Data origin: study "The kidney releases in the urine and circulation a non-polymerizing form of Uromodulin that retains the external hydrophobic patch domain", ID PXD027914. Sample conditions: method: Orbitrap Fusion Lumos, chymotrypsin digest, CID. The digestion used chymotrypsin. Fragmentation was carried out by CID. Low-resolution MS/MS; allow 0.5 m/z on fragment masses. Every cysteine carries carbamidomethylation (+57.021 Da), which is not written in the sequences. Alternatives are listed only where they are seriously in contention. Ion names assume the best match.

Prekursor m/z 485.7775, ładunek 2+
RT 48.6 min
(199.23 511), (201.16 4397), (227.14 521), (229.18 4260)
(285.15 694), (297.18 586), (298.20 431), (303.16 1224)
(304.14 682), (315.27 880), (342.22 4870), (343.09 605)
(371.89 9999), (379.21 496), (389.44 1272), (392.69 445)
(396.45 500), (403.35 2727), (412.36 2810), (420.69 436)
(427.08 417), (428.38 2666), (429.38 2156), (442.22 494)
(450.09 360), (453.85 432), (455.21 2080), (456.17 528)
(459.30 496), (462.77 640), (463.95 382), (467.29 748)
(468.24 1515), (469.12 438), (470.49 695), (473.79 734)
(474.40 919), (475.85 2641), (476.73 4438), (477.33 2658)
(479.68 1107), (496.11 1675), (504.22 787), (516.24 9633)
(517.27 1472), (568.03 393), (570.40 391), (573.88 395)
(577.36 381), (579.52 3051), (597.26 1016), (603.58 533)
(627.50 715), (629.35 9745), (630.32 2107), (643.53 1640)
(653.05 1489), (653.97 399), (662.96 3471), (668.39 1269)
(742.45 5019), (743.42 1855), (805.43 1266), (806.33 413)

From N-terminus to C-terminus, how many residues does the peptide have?
It has 8 residues.

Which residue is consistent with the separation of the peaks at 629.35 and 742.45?
The difference is 113.10, which corresponds to leucine or isoleucine (L/I), residue mass 113.08.

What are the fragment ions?
mz,ion
303.16,y2
459.30,y3
516.24,y4
629.35,y5
315.27,y5++
742.45,y6
371.89,y6++
428.38,y7++
229.18,b2
342.22,b3
455.21,b4
668.39,b6
805.43,b7
403.35,b7++
285.15,y2-H2O
442.22,y3-NH3
201.16,a2
476.73,prec-H2O++
456.17,b4 13C
517.27,y4 13C
630.32,y5 13C
743.42,y6 13C
806.33,b7 13C

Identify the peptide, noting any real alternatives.
DIILGRHF
Posterior probability: 0.99

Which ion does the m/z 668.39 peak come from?
The peak at m/z 668.39 is the ion b6, which here means the first 6 residues (DIILGR), charge 1+.